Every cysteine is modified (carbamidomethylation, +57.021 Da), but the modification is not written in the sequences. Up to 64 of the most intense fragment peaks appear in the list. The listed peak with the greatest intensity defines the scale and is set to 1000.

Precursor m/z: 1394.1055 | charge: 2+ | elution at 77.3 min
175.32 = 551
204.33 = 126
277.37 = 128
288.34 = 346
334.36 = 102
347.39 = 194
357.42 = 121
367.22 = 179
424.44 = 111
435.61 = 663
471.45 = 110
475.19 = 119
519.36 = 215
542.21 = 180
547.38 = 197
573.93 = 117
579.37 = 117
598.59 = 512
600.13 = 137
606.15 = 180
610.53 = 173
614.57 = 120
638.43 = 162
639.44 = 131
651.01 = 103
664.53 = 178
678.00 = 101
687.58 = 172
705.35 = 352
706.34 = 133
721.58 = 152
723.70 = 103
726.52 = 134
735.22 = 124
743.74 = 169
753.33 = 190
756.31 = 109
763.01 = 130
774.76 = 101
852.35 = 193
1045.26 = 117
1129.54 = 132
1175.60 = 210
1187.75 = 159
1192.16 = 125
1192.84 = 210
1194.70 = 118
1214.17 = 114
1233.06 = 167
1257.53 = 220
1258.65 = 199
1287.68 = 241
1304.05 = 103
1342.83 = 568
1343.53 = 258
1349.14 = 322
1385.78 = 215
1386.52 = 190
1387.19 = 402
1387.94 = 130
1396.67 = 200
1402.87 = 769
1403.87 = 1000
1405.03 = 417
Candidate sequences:
- VDSGCWM(ox)LYEQPNFTGCQYFLR (good)
Molecular formula: C124H175N31O37S3; Theoretical neutral mass: 2786.1927 Da; Intensity explained: 32%; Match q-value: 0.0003; From protein: Gamma-crystallin D (Crygd, P04342); Taxon: Mus musculus; Observed mass: 2786.196 Da; Order taken from the database: V1-C5, L8-E10, P12-C17
Peaks accounted for: 175.32 (y1) | 288.34 (y2) | 435.61 (y3) | 598.59 (y4) | 726.52 (y5) | 1402.87 (y11) | 519.36 (b5) | 705.35 (b6) | 852.35 (b7) | 1257.53 (b10) | 687.58 (b6-H2O) | 706.34 (b6 iso1) | 1258.65 (b10 iso1)

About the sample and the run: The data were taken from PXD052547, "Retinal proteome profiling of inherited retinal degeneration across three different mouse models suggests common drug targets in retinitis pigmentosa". Sample species: Mus musculus. The sample: material: retina; genotype: RhoP23H/WT heterozygous; health: retinitis pigmentosa model (autosomal dominant). The digesting enzyme was trypsin. Instrument: Orbitrap Fusion Lumos (fragmentation by HCD). Fragment masses are of low resolution, good to about 0.5 m/z.